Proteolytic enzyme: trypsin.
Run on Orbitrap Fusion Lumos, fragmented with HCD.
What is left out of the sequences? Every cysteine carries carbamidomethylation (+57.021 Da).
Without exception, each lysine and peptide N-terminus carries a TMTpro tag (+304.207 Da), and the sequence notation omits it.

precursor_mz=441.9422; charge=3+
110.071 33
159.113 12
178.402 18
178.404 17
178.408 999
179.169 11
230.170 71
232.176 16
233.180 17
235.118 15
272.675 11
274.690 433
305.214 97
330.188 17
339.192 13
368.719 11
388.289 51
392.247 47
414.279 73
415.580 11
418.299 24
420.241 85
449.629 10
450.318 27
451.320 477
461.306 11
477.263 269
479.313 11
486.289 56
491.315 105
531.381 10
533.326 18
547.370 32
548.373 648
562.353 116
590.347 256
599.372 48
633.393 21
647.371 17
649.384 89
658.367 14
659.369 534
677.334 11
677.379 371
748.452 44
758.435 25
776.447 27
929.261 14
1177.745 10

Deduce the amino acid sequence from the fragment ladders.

The precursor appears at m/z 441.9422 with charge 3+; its neutral mass is 1322.805 Da.

In the b series, reading runs from the N-terminus and begins at a proton (1.007):
b1 420.241: +419.234 = D with the terminal +304.21
b2 477.263: +57.022 = G
b3 590.347: +113.084 = L/I
b4 677.379: +87.032 = S
b5 776.447: +99.068 = V
Delta (MH+ - H2O - last b): 529.35 = a gap that may be K(+304.21) + P (this step gives no order)

Partial sequence: DGLSV[529.35 Da]. Leu and Ile weigh the same, so both are written L.

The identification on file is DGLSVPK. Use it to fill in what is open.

Gap 529.35 -> PK(tmtpro) (529.355)
Total: 1322.805 Da calculated, 1322.805 Da from the precursor.

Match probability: 98%
Interpreted peaks: 451.320 [y1 +K] | 548.373 [y2 +P] | 274.690 [y2++] | 420.241 [b1 +D] | 477.263 [b2 +G] | 590.347 [b3 +L] | 677.379 [b4 +S] | 776.447 [b5 +V] | 659.369 [b4-H2O] | 758.435 [b5-H2O] | 392.247 [a1] | 562.353 [a3] | 649.384 [a4] | 748.452 [a5] | 305.214 [whole tag]